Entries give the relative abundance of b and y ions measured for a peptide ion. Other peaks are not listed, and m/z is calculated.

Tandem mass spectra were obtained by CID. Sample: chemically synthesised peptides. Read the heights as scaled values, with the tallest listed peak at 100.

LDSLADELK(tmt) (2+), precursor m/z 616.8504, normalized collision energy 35
229.118 6 b(2)
316.150 6 b(3)
376.276 100 y(1)
429.234 4 b(4)
459.279 4 y(6)++
489.360 57 y(2)
500.271 9 b(5)
502.795 13 y(7)++
733.429 32 y(4)
744.341 15 b(7)
804.466 23 y(5)
857.425 28 b(8)
1004.583 4 y(7)

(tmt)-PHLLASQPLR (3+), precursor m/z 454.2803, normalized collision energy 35
175.119 6 y(1)
193.132 1 y(3)++
232.645 19 b(2)++
288.203 5 y(2)
289.187 79 b(3)++
300.677 2 y(5)++
327.223 3 b(1)
336.195 2 y(6)++
345.729 99 b(4)++
381.247 80 b(5)++
385.256 58 y(3)
392.737 7 y(7)++
424.763 28 b(6)++
464.282 76 b(2)
488.793 21 b(7)++
513.314 17 y(4)
517.809 1 y(9)++
537.319 2 b(8)++
577.366 38 b(3)
593.861 5 b(9)++
600.346 56 y(5)
671.383 100 y(6)
690.450 8 b(4)
761.487 6 b(5)
784.468 31 y(7)
848.519 1 b(6)
897.552 2 y(8)

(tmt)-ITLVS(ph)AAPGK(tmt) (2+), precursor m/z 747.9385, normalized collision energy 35
336.716 2 y(5)++
343.254 46 b(1)
376.276 100 y(1)
420.215 3 y(6)++
433.297 6 y(2)
444.302 19 b(2)
469.749 5 y(7)++
526.291 5 y(8)++
530.350 76 y(3)
557.386 26 b(3)
576.815 12 y(9)++
601.387 29 y(4)
656.454 46 b(4)
672.424 31 y(5)
823.453 3 b(5)
839.423 19 y(6)
894.490 13 b(6)
938.491 16 y(7)
965.527 33 b(7)
1051.575 2 y(8)
1062.580 4 b(8)
1119.601 28 b(9)
1152.623 14 y(9)

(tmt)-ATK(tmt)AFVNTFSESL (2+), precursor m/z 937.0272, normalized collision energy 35
301.207 2 b(1)
402.255 2 b(2)
538.847 16 b(6)++
582.277 2 y(5)
595.869 6 b(7)++
646.392 42 b(8)++
683.325 2 y(6)
719.927 46 b(9)++
759.513 6 b(3)
763.443 44 b(10)++
797.368 3 y(7)
827.964 100 b(11)++
830.550 10 b(4)
871.480 73 b(12)++
896.436 3 y(8)
977.618 16 b(5)
1076.687 22 b(6)
1190.730 11 b(7)
1291.777 5 b(8)
1438.846 4 b(9)
1471.799 2 y(11)
1525.878 2 b(10)
1572.847 3 y(12)

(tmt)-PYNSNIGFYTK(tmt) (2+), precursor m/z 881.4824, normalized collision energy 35
376.276 27 y(1)
477.323 30 y(2)
490.286 18 b(2)
604.329 29 b(3)
640.387 39 y(3)
691.361 19 b(4)
787.455 26 y(4)
805.404 69 b(5)
844.477 100 y(5)
918.488 51 b(6)
957.561 33 y(6)
975.510 28 b(7)
1071.604 24 y(7)
1122.578 37 b(8)
1158.636 33 y(8)
1272.679 25 y(9)
1285.641 26 b(9)
1386.689 18 b(10)
1435.742 7 y(10)

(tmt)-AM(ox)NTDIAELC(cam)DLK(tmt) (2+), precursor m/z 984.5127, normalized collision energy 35
301.207 4 b(1)
376.276 30 y(1)
448.243 3 b(2)
489.360 100 y(2)
539.294 2 y(7)++
562.286 4 b(3)
595.836 1 y(8)++
604.387 11 y(3)
653.350 2 y(9)++
663.333 3 b(4)
703.874 5 y(10)++
760.895 2 y(11)++
764.417 22 y(4)
778.360 37 b(5)
834.413 2 y(12)++
877.501 34 y(5)
891.444 13 b(6)
962.481 19 b(7)
1006.544 16 y(6)
1077.581 32 y(7)
1091.524 14 b(8)
1190.665 70 y(8)
1204.608 9 b(9)
1305.692 13 y(9)
1364.639 4 b(10)
1406.740 8 y(10)
1479.666 39 b(11)
1520.783 7 y(11)
1592.750 9 b(12)
1667.818 3 y(12)

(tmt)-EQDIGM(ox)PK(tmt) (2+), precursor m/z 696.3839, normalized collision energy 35
359.213 6 b(1)
376.276 8 y(1)
473.328 43 y(2)
487.271 7 b(2)
517.281 2 y(7)++
602.298 100 b(3)
620.364 8 y(3)
677.385 28 y(4)
715.382 18 b(4)
772.404 9 b(5)
790.469 40 y(5)
905.496 5 y(6)
919.439 21 b(6)
1016.492 3 b(7)
1033.555 5 y(7)

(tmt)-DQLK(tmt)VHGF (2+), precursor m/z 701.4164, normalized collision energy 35
230.121 12 y(4)++
345.197 22 b(1)
360.167 12 y(3)
459.235 3 y(4)
465.292 2 y(6)++
472.302 30 b(4)++
473.256 11 b(2)
521.837 33 b(5)++
529.321 3 y(7)++
586.340 10 b(3)
590.366 100 b(6)++
618.877 47 b(7)++
816.493 12 y(5)
929.577 8 y(6)
943.598 19 b(4)
1042.666 20 b(5)
1057.636 16 y(7)

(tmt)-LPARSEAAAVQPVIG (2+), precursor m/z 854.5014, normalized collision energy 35
343.254 6 b(1)
385.245 8 y(4)
513.303 4 y(5)
548.819 6 b(9)++
598.353 8 b(10)++
599.333 4 y(12)++
662.383 88 b(11)++
710.909 15 b(12)++
754.477 1 b(5)
760.443 100 b(13)++
816.985 73 b(14)++
883.520 3 b(6)
954.557 2 b(7)
1025.594 5 b(8)
1096.631 8 b(9)
1195.700 21 b(10)
1323.758 43 b(11)
1365.749 12 y(14)

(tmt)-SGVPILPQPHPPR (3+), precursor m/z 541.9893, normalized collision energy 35
175.119 4 y(1)
253.645 1 y(4)++
272.172 1 y(2)
302.172 16 y(5)++
366.201 1 y(6)++
369.224 33 y(3)
374.224 2 b(2)
414.727 72 y(7)++
471.269 51 y(8)++
473.292 46 b(3)
506.283 13 y(4)
527.811 33 y(9)++
570.345 3 b(4)
576.338 4 y(10)++
603.336 84 y(5)
625.872 3 y(11)++
628.372 29 b(10)++
654.383 2 y(12)++
676.898 2 b(11)++
683.429 75 b(5)
725.424 3 b(12)++
731.395 7 y(6)
796.513 100 b(6)
828.448 76 y(7)
941.532 3 y(8)
1021.624 9 b(8)

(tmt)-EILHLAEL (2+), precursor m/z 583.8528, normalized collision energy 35
261.145 2 y(2)
332.182 2 y(3)
348.208 4 y(6)++
359.213 2 b(1)
361.724 53 b(4)++
404.750 4 y(7)++
418.266 55 b(5)++
445.266 4 y(4)
453.784 53 b(6)++
472.297 10 b(2)
518.305 100 b(7)++
695.409 1 y(6)
722.440 18 b(4)
835.524 8 b(5)
906.561 4 b(6)

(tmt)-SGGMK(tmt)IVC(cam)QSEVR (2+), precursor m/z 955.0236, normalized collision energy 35
274.187 9 y(2)
317.202 6 b(1)
374.224 3 b(2)
403.230 3 y(3)
431.245 6 b(3)
490.262 7 y(4)
516.817 5 b(6)++
562.286 8 b(4)
566.352 14 b(7)++
618.321 7 y(5)
646.367 8 b(8)++
674.384 8 y(9)++
710.396 24 b(9)++
739.905 11 y(10)++
753.912 18 b(10)++
768.415 9 y(11)++
778.351 33 y(6)
796.926 23 y(12)++
818.434 58 b(11)++
867.968 68 b(12)++
877.420 100 y(7)
919.544 37 b(5)
990.504 24 y(8)
1032.628 35 b(6)
1131.696 36 b(7)
1291.727 6 b(8)
1347.762 11 y(9)
1419.785 10 b(9)
1478.802 7 y(10)
1506.817 8 b(10)
1535.823 6 y(11)
1592.845 14 y(12)
1635.860 39 b(11)
1734.928 30 b(12)

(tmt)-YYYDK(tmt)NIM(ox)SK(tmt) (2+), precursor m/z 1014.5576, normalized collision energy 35
376.276 13 y(1)
393.234 11 b(1)
463.308 15 y(2)
556.297 12 b(2)
596.326 3 b(5)++
597.868 48 y(6)++
610.343 8 y(3)
653.348 2 b(6)++
655.381 3 y(7)++
709.890 4 b(7)++
719.360 18 b(3)
723.427 6 y(4)
736.913 7 y(8)++
783.407 6 b(8)++
818.444 11 y(9)++
826.923 3 b(9)++
834.387 100 b(4)
837.470 14 y(5)
1191.645 11 b(5)
1194.728 69 y(6)
1305.688 14 b(6)
1309.755 9 y(7)
1418.772 21 b(7)
1472.818 11 y(8)
1565.807 5 b(8)
1635.882 10 y(9)
1652.839 5 b(9)